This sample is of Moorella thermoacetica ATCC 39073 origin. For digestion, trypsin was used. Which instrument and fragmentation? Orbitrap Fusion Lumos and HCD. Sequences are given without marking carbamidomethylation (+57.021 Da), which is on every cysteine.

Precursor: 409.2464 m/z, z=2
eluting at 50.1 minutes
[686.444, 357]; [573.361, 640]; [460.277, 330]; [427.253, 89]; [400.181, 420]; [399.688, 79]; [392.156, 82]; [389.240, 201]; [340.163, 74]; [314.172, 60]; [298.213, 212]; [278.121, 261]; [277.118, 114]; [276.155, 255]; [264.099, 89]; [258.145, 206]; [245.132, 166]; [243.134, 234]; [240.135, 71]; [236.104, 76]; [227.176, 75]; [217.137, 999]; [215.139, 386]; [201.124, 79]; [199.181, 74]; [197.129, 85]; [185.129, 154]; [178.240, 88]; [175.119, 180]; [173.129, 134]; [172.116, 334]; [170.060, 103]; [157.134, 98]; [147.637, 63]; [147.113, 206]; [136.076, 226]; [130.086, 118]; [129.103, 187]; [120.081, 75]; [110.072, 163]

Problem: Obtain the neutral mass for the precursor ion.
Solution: Applying (m/z − 1.00728) × 2 yields 816.478 Da.

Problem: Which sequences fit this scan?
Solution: MLLALEK - 0.99

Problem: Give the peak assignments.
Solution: 217.14 is a2+ | 573.36 is y5+ | 215.14 is LE-CO internal | 686.44 is y6+ | 460.28 is y4+ | 276.16 is y2+ | 243.13 is LE internal | 298.21 is LLA internal | 258.15 is y2-H2O+ | 147.11 is y1+ | 389.24 is y3+ | 129.10 is y1-H2O+ | 245.13 is b2+ | 185.13 is LA internal | 130.09 is y1-NH3+ | 157.13 is LA-CO internal | 427.25 is LALE internal | 227.18 is LL internal | 199.18 is LL-CO internal | 314.17 is ALE internal

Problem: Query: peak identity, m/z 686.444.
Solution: You are looking at y6+ at m/z 686.444, which corresponds to the last 6 residues (LLALEK), charge 1+.